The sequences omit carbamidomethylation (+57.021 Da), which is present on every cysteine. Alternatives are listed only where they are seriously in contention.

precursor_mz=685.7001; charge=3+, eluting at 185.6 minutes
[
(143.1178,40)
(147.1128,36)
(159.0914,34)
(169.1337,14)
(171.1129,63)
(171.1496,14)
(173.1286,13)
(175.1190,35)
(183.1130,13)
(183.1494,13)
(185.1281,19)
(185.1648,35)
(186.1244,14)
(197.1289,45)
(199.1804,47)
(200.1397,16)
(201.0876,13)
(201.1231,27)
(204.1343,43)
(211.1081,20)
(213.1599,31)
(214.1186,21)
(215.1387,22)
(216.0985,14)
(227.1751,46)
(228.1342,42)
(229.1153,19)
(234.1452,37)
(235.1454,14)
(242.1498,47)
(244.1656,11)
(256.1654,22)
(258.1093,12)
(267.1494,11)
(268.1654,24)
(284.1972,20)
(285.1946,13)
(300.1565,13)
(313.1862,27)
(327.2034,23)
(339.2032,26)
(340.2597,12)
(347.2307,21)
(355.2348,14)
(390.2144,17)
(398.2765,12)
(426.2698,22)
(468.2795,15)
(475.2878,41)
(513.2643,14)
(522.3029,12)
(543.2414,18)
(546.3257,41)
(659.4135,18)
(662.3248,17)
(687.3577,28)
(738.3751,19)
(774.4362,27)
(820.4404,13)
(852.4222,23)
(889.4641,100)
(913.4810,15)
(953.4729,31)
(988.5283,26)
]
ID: unknown
Measured neutral mass: 2054.078 Da

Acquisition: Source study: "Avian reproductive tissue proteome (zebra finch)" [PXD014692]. Sample organism: Taeniopygia guttata. Sample details: run type: fraction series; extract: RIPA buffer protein extract, SDS-PAGE in-gel tryptic digest. Protease used: trypsin. The measurements used Q Exactive as the mass spectrometer and HCD for fragmentation.